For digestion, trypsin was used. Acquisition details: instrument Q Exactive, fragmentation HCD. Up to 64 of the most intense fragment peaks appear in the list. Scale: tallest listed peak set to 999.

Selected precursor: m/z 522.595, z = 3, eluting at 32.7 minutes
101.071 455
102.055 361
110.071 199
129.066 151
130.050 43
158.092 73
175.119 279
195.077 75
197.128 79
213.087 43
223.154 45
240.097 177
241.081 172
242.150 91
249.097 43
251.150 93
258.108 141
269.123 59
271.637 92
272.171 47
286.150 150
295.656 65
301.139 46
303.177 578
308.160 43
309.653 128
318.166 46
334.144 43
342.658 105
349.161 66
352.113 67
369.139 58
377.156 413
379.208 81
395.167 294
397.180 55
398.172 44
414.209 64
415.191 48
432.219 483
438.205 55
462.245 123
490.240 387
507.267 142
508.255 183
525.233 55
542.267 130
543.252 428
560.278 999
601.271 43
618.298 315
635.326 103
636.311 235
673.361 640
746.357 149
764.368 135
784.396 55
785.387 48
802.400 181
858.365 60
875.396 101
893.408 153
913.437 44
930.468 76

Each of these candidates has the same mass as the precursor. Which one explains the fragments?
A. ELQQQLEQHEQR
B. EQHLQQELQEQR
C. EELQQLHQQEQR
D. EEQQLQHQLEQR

Chosen: B (EQHLQQELQEQR).

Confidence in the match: 99%
Peak annotations:
175.119	y1
303.177	y2
432.219	y3
560.278	y4
673.361	y5
802.400	y6
930.468	y7
258.108	b2
395.167	b3
508.255	b4
636.311	b5
764.368	b6
893.408	b7
158.092	y1-NH3
286.150	y2-NH3
414.209	y3-H2O
415.191	y3-NH3
542.267	y4-H2O
543.252	y4-NH3
271.637	y4-H2O 2+
784.396	y6-H2O
913.437	y7-NH3
240.097	b2-H2O
241.081	b2-NH3
377.156	b3-H2O
490.240	b4-H2O
618.298	b5-H2O
309.653	b5-H2O 2+
746.357	b6-H2O
875.396	b7-H2O
438.205	b7-H2O 2+
102.055	a1
223.154	int(HL-CO)
242.150	int(LQ)
251.150	int(HL)
379.208	int(QHL)
507.267	int(QHLQ)
101.071	imm Q
110.071	imm H